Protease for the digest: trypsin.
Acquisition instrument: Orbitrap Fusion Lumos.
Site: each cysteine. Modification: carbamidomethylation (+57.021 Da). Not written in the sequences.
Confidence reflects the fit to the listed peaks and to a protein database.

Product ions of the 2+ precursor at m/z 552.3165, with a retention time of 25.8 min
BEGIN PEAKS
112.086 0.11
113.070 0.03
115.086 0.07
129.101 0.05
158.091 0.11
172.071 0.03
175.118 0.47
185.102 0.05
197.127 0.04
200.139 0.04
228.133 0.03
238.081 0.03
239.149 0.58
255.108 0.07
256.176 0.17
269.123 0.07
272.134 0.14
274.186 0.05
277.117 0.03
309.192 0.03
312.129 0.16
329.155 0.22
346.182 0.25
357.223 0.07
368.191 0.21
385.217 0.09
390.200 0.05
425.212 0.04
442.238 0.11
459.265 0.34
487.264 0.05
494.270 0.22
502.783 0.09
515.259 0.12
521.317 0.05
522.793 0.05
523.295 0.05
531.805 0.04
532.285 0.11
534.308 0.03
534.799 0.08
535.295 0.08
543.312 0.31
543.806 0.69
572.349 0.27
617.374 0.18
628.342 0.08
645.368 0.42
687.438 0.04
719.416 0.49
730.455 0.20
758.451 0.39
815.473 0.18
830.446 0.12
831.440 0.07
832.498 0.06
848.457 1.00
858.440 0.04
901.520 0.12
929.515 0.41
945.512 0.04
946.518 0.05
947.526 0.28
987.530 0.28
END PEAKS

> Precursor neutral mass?
The expression (m/z − 1.00728) × 2 evaluates to 1102.618 Da.

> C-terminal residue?
The residue is arginine (R).

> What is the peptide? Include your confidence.
VREFIIGNR (almost certain)

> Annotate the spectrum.
112.086 imm(R-NH3)
158.091 y1-NH3+
172.071 internal GN
175.118 y1+
239.149 b2-NH3+
256.176 b2+
272.134 y2-NH3+
277.117 internal EF
329.155 y3-NH3+
346.182 y3+
357.223 a3+
368.191 b3-NH3+
385.217 b3+
390.200 internal EFI
442.238 y4-NH3+
459.265 y4+
494.270 y8-NH3++
502.783 y8++
515.259 b4-NH3+
532.285 b4+
543.312 prec-H2O++
543.806 prec-NH3++
572.349 y5+
617.374 a5+
628.342 b5-NH3+
645.368 b5+
719.416 y6+
730.455 a6+
758.451 b6+
815.473 b7+
830.446 y7-H2O+
831.440 y7-NH3+
848.457 y7+
901.520 a8+
929.515 b8+
987.530 y8-NH3+

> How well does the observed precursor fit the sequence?
Calc. m/z 552.3196, error -5.7 ppm.